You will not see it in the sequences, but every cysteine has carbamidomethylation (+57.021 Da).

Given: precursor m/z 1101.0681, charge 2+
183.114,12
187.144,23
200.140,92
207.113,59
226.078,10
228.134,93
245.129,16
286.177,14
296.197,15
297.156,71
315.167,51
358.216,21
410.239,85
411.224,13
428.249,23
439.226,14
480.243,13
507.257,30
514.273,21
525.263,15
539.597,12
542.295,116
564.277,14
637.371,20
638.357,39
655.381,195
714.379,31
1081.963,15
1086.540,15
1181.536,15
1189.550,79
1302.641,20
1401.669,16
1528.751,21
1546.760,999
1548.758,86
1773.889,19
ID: NISLNIPFISAAMDTVTEHK
Estimated probability: 0.90
Mass error: +0.8 ppm; Explained intensity: 84%; Backbone bonds with an ion: 8 of 19; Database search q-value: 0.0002; Taxon: Helicobacter pylori; Neutral mass: 2200.122 Da
Annotation:
183.114,12 <unknown>
187.144,23 <unknown>
200.140,92 <a2>
207.113,59 <unknown>
226.078,10 <unknown>
228.134,93 <b2>
245.129,16 <internal-PF>
286.177,14 <unknown>
296.197,15 <unknown>
297.156,71 <b3-H2O>
315.167,51 <b3>
358.216,21 <internal-IPF>
410.239,85 <b4-H2O>
411.224,13 <b4-NH3>
428.249,23 <b4>
439.226,14 <unknown>
480.243,13 <unknown>
507.257,30 <unknown>
514.273,21 <unknown>
525.263,15 <b5-NH3>
539.597,12 <unknown>
542.295,116 <b5>
564.277,14 <unknown>
637.371,20 <b6-H2O>
638.357,39 <b6-NH3>
655.381,195 <b6>
714.379,31 <y6>
1081.963,15 <unknown>
1086.540,15 <unknown>
1181.536,15 <unknown>
1189.550,79 <y11>
1302.641,20 <y12>
1401.669,16 <unknown>
1528.751,21 <y14-H2O>
1546.760,999 <y14>
1548.758,86 <unknown>
1773.889,19 <y16>

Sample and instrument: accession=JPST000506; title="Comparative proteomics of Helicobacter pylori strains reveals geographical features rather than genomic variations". Sample details: organism: Helicobacter pylori. The protease here was trypsin.